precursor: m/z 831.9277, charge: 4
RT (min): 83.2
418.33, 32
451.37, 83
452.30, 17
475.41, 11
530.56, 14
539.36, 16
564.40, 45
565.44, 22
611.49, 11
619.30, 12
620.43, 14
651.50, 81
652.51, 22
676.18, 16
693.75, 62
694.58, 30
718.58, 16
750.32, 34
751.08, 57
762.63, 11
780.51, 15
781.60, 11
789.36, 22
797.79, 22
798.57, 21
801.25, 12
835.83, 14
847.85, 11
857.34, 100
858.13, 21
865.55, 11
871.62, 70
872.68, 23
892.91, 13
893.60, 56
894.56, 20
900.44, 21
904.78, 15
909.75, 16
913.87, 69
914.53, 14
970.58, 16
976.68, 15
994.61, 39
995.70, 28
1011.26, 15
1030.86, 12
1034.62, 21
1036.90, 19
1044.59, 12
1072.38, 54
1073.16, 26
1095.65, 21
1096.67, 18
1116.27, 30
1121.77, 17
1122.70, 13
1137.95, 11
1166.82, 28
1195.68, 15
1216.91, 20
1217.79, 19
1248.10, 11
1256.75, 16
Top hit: [iTRAQ8plex]-IGW[Dioxidation]SLTTSGM[Oxidation]LLGEEEFSYGYSLK[iTRAQ8plex], fair
Neutral mass: 3323.682 Da
Matched peaks:
418.33: b1
451.37: y1
452.30: y1 13C
475.41: b2
564.40: y2
565.44: y2 13C
651.50: y3
652.51: y3 13C
780.51: b4
857.34: y12^2+
865.55: a5
871.62: y5
872.68: y5 13C
893.60: b5
894.56: b5 13C
913.87: y13^2+
994.61: b6
995.70: b6 13C
1034.62: y6
1072.38: y16^2+
1095.65: b7
1096.67: b7 13C
1121.77: y7
1122.70: y7 13C
1216.91: y19^2+

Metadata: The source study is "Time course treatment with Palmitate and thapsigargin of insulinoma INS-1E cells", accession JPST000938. Organism of origin: Rattus rattus. Experimental condition: material: INS-1E insulinoma cells; strain: INS-1E. The proteins underwent trypsin digestion. Fragmentation: CID; instrument: LTQ Orbitrap Velos. MS2 resolution: low (0.5 m/z tolerance).